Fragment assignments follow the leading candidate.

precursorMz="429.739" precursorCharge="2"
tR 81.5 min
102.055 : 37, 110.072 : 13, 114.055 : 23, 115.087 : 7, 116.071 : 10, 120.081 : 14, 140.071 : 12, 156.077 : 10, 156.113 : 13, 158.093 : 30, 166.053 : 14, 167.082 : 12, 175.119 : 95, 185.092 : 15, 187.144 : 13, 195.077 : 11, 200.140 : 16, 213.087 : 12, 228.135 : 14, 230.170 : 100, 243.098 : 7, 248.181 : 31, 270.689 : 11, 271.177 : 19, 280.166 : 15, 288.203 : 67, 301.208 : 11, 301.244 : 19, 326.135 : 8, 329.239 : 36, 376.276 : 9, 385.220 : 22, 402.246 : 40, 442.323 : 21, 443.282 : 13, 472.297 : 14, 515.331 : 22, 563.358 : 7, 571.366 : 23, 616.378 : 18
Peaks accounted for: 175.119 = y1 +R; 288.203 = y2 +L; 402.246 = y3 +N; 515.331 = y4 +L; 616.378 = y5 +T; 114.055 = b1 +[Acetyl]-A; 243.098 = b2 +E; 158.093 = y1-NH3; 271.177 = y2-NH3; 385.220 = y3-NH3; 326.135 = b3-H2O; 102.055 = imm. E
Match: [Acetyl]-AETLNLR
Conf.: very high
Next best: none found
Formula: C36H63N11O13; Monoisotopic mass: 857.4607 Da; Explained intensity: 44%; Bond coverage: 6 of 6; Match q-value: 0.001; Protein match: Receptor of activated protein kinase C (EHUX00137_LOCUS44267, R1BX73); Measured neutral mass: 857.463 Da; Order not shown by the fragments: none

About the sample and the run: This sample is of Emiliania huxleyi origin. Peptides were produced with trypsin as the protease. Precursors were fragmented using HCD; instrument: Q Exactive HF.